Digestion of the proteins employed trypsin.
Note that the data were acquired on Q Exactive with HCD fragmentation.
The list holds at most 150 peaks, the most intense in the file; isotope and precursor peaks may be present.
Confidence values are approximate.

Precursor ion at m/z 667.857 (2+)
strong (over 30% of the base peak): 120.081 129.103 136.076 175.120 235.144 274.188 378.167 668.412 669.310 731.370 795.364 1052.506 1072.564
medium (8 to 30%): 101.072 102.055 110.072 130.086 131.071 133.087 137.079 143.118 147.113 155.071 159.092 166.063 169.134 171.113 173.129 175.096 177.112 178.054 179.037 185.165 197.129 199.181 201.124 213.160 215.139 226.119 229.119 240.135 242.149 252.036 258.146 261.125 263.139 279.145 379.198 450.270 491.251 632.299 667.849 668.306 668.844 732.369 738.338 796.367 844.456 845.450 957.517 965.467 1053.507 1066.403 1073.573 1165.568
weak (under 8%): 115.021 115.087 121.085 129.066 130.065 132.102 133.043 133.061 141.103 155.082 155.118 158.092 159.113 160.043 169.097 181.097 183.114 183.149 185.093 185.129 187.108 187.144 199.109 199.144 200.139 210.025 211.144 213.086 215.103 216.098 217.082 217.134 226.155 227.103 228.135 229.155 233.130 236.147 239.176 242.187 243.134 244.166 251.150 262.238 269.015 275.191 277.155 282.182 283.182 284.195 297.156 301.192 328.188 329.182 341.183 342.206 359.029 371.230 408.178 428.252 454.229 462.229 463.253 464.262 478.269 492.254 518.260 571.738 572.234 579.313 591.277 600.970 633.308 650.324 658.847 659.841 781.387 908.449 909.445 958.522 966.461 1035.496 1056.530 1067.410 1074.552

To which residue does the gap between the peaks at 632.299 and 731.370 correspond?
Observed difference: 99.071. Matching residue: valine (V). Residue mass: 99.068.

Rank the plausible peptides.
YVDLIVNEDVR
Conf.: almost certain

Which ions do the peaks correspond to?
102.055 [immonium E], 136.076 [immonium Y], 137.079 [immonium Y M+1], 158.092 [y(1)-NH3+], 175.120 [y(1)+], 235.144 [a(2)+], 236.147 [a(2)+ M+1], 263.139 [b(2)+], 274.188 [y(2)+], 275.191 [y(2)+ M+1], 328.188 [internal VDL], 342.206 [internal DLI], 378.167 [b(3)+], 463.253 [a(4)+], 491.251 [b(4)+], 492.254 [b(4)+ M+1], 518.260 [y(4)+], 632.299 [y(5)+], 633.308 [y(5)+ M+1], 658.847 [precursor-H2O++], 667.849 [precursor++], 731.370 [y(6)+], 732.369 [y(6)+ M+1], 844.456 [y(7)+], 1072.564 [y(9)+], 1073.573 [y(9)+ M+1]

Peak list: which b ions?
b2, b3 and b4.

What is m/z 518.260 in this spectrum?
You are looking at y(4)+ at m/z 518.260, which corresponds to the last 4 residues (EDVR), charge 1+.